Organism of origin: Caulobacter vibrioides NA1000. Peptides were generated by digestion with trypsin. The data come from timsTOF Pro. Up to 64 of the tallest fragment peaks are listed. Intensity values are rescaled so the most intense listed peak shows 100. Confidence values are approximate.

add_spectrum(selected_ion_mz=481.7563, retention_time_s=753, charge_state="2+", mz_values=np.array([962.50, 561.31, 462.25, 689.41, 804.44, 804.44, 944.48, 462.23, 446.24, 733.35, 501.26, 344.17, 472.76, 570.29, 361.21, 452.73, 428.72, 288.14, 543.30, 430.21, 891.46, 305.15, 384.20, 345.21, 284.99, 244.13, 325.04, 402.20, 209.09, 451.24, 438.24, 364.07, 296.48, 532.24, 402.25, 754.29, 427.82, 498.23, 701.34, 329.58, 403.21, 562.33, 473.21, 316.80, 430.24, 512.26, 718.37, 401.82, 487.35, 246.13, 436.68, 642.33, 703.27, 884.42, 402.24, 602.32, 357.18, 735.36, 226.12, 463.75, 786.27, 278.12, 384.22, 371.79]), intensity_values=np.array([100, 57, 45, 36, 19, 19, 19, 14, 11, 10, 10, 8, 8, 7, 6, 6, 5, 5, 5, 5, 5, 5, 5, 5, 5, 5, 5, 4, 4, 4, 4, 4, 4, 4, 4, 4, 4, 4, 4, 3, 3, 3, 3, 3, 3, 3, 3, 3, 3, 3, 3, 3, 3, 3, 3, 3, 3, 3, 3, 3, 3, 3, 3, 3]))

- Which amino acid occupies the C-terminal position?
  Arginine (R).

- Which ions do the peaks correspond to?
  int DK	244.13
y2-NH3	344.17
y5++	345.21
y2	361.21
b4	402.20
y7++	446.24
y3	462.25
prec-H2O++	472.76
b5	501.26
y4-H2O	543.30
y4	561.31
b6	602.32
y5	689.41
y6	804.44
y7	891.46
prec	962.50

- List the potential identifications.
  ASDKVTWR 99%

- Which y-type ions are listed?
  y2, y3, y4, y5, y6 and y7.

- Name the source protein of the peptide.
  Vitamin B12 receptor (CCNA_01826, A0A0H3C7I0), residues 198 to 205.